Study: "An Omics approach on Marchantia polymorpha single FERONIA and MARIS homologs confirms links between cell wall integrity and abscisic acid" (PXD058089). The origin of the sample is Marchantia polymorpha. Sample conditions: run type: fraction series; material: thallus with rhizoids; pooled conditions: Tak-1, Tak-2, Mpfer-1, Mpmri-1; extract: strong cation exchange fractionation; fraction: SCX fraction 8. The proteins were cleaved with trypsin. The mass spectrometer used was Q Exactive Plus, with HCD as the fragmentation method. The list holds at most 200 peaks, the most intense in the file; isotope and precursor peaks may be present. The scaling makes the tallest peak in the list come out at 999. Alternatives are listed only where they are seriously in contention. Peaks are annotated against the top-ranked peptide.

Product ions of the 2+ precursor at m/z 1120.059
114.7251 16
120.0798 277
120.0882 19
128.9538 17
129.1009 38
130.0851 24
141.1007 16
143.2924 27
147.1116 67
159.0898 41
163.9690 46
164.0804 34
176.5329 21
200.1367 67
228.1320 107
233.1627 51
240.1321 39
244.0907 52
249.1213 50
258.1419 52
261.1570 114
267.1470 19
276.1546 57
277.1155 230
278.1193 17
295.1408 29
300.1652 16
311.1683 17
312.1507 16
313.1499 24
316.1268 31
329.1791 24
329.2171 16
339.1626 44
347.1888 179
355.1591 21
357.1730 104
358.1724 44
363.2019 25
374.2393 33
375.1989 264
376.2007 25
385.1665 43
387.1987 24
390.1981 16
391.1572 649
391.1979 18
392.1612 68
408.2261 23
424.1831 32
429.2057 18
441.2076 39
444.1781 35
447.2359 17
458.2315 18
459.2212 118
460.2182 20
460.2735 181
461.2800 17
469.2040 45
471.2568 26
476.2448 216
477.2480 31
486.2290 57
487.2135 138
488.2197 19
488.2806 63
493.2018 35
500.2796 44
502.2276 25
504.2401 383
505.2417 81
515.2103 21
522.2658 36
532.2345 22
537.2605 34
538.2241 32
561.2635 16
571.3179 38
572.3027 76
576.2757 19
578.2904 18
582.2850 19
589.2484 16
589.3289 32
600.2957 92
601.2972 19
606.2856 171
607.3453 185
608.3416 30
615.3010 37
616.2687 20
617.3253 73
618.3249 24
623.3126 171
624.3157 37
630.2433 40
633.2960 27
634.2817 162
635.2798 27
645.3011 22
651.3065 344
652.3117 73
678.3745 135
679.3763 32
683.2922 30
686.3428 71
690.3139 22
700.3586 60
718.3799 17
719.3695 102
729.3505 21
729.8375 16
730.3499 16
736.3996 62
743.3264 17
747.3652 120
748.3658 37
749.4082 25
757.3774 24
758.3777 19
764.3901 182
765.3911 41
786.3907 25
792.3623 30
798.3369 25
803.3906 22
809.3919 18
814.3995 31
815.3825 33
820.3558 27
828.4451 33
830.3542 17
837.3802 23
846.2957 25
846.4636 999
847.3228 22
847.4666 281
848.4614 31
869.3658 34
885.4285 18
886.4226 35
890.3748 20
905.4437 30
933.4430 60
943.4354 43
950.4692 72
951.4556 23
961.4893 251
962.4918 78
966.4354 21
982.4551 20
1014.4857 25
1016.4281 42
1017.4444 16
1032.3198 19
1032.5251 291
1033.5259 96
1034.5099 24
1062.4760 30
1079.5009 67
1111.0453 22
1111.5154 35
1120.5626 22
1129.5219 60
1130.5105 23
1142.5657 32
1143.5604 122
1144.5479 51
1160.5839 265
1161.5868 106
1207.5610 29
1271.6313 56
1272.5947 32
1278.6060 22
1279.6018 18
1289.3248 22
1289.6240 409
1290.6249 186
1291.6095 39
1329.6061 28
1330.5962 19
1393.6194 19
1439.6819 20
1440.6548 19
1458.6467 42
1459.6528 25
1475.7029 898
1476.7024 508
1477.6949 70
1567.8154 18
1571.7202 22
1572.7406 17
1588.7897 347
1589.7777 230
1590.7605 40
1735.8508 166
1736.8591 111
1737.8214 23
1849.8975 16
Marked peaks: 120.08 imm F | 129.10 y1-H2O | 130.09 y1-NH3 | 147.11 y1 | 159.09 imm W | 200.14 internal-NL-CO | 228.13 internal-NL | 233.16 internal-LF-CO | 240.13 internal-PAA | 244.09 internal-EN | 249.12 a2 | 258.14 y2-H2O | 261.16 internal-LF | 276.15 y2 | 277.12 b2 | 278.12 b2 isotope | 300.17 internal-IW | 316.13 internal-WE | 329.18 y3-H2O | 339.16 internal-ENL-H2O | 347.19 y3 | 355.16 internal-ADPA | 357.17 internal-ENL | 374.24 internal-LFI | 375.20 internal-NLF | 376.20 internal-NLF isotope | 387.20 internal-PAAF | 391.16 b3 | 392.16 b3 isotope | 429.21 internal-IWE | 447.24 internal-FIW | 460.27 y4 | 461.28 y4 isotope | 476.24 a4 | 477.25 a4 isotope | 486.23 b4-H2O | 487.21 b4-NH3 | 488.22 b4-NH3 isotope | 488.28 internal-NLFI | 500.28 internal-PAAFL | 504.24 b4 | 505.24 b4 isotope | 571.32 internal-PAAFLA | 576.28 internal-FIWE | 589.33 y5-H2O | 623.31 a5 | 624.32 a5 isotope | 633.30 b5-H2O | 634.28 b5-NH3 | 635.28 b5-NH3 isotope | 651.31 b5 | 652.31 b5 isotope | 678.37 y6 | 679.38 y6 isotope | 729.35 y13-H2O^2 | 729.84 y13-NH3^2 | 736.40 a6 | 747.37 b6-NH3 | 748.37 b6-NH3 isotope | 749.41 y7 | 764.39 b6 | 765.39 b6 isotope | 828.45 y8-H2O | 846.46 y8 | 847.47 y8 isotope | 933.44 b7-NH3 | 950.47 b7 | 961.49 y9 | 962.49 y9 isotope | 1032.53 y10 | 1033.53 y10 isotope | 1062.48 b8-NH3 | 1079.50 b8 | 1111.05 prec-H2O^2 | 1142.57 y11-H2O | 1143.56 y11-NH3 | 1160.58 y11 | 1161.59 y11 isotope | 1207.56 b9 | 1272.59 y12-NH3 | 1278.61 b10 | 1279.60 b10 isotope | 1289.62 y12 | 1290.62 y12 isotope | 1393.62 b11 | 1475.70 y13 | 1476.70 y13 isotope | 1477.69 y13 2nd isotope | 1588.79 y14 | 1735.85 y15 | 1736.86 y15 isotope
Shortlist: {"FENLFIWEQADPAAFLAEK": "firm"}
Modifications: none
Molecular formula: C107H151N23O30
Calculated monoisotopic mass: 2238.0997 Da
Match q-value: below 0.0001
Order taken from the database: F1-E2, A14-F15